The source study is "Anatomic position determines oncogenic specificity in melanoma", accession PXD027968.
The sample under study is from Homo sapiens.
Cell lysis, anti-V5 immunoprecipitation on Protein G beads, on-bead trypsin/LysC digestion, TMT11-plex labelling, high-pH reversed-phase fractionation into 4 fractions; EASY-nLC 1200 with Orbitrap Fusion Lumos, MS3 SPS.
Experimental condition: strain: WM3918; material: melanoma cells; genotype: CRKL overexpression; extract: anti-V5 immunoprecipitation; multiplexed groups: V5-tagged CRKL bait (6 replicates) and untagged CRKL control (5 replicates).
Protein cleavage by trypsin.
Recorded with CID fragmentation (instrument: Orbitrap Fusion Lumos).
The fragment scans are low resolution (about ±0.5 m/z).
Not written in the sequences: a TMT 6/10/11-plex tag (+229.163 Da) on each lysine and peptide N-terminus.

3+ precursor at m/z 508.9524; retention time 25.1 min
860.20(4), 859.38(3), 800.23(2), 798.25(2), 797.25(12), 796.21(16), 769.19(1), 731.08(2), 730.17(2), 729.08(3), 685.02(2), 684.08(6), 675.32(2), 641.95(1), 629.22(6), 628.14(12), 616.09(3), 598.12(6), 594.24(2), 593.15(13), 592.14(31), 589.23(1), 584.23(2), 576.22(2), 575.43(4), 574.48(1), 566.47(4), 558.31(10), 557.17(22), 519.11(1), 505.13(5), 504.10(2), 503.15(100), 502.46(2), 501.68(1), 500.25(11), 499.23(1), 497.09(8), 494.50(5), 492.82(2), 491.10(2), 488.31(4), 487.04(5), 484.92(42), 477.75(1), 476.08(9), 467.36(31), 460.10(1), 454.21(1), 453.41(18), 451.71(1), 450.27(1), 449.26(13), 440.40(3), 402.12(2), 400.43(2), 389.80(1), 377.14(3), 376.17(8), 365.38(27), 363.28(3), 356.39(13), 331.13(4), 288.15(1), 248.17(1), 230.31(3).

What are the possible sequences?
TPEAPAHSEK
Chance of being right: 0.99
Competing matches: none in contention

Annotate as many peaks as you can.
331.13: b1 | 365.38: y4 2+ | 376.17: y1 | 377.14: y1 isotope | 449.26: y6 2+ | 467.36: b7 2+ | 476.08: y7-NH3 2+ or y7-H2O 2+ | 484.92: y7 2+ | 503.15: precursor-H2O 3+ | 505.13: y2 | 557.17: b3 | 558.31: b3 isotope | 592.14: y3 | 593.15: y3 isotope | 628.14: b4 | 629.22: b4 isotope | 796.21: b6

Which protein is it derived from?
SPATS2-like protein (SPATS2L, Q9NUQ6), residues 498 to 507.

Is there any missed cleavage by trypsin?
Zero.